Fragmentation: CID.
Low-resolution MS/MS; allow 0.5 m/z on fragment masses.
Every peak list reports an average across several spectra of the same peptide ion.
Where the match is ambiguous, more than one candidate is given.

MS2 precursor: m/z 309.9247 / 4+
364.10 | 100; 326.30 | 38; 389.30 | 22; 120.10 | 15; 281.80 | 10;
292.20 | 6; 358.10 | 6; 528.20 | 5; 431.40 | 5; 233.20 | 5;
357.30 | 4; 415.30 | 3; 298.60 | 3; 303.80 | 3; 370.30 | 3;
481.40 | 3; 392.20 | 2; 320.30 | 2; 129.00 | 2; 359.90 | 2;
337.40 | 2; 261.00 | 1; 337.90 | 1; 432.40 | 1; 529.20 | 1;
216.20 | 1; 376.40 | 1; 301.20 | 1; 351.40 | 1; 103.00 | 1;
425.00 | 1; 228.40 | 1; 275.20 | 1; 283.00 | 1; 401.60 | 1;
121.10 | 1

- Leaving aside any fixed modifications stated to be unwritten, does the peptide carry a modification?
  Modifications to report: none.

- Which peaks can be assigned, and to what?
  364.10  y_9+++
326.30  y_8+++
389.30  a_3
120.10  F immonium
281.80  y_5++
528.20  b_4-H2O
431.40  y_4
233.20  a_2
357.30  y_3-NH3
432.40  y_4 iso1
529.20  b_4-H2O iso1

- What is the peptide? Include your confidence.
  FLREEMGVKK (very high, 99%)

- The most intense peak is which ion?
  The signal at m/z 364.10 corresponds to y_9+++, namely the last 9 residues (LREEMGVKK), charge 3+.

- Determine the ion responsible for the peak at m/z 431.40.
  You are looking at y_4 at m/z 431.40, which corresponds to the last 4 residues (GVKK), charge 1+.

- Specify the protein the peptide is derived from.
  Isocitrate dehydrogenase [NADP] (icd, P08200), residues 178 to 187.